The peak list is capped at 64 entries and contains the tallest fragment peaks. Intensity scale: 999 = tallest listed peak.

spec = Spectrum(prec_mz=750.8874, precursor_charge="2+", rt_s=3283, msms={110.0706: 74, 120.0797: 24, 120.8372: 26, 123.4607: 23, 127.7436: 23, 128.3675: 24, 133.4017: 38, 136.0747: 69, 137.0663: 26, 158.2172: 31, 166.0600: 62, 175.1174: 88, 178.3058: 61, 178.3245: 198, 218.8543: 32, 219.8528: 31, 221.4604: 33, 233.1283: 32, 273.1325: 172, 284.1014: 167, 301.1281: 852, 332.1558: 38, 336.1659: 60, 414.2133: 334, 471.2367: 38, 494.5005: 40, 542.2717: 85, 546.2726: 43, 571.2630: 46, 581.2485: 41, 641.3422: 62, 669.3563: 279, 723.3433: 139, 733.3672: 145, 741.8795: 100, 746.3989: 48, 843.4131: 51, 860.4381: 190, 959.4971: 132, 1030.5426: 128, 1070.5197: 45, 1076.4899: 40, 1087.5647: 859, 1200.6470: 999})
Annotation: 175.12 [y1]; 546.27 [y4]; 746.40 [y6]; 860.44 [y7]; 959.50 [y8]; 1030.54 [y9]; 1087.56 [y10]; 1200.65 [y11]; 669.36 [y12++]; 301.13 [b2]; 414.21 [b3]; 471.24 [b4]; 542.27 [b5]; 641.34 [b6]; 843.41 [y7-NH3]; 1070.52 [y10-NH3]; 273.13 [a2]; 741.88 [parent-H2O++]; 110.07 [imm H]; 136.07 [imm Y]
Peptide matches:
1. YHLGAVNSINWAR (confidence 0.99)
PTMs: none
Calculated mass: 1499.7633 Da
Precursor mass error: -2.1 ppm
Matched intensity: 77%
Bonds covered: 9 of 12
Stretches of unproven order: S8-I9, N10-A12

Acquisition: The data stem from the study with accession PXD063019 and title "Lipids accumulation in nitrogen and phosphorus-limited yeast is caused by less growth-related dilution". Species listed for the study: Yarrowia lipolytica and Rhodotorula toruloides. Conditions of this sample: strain: IFO0880; material: cells; method: label-free data-dependent acquisition, Orbitrap Fusion Lumos. The peptides result from digestion with trypsin. Fragmentation by HCD.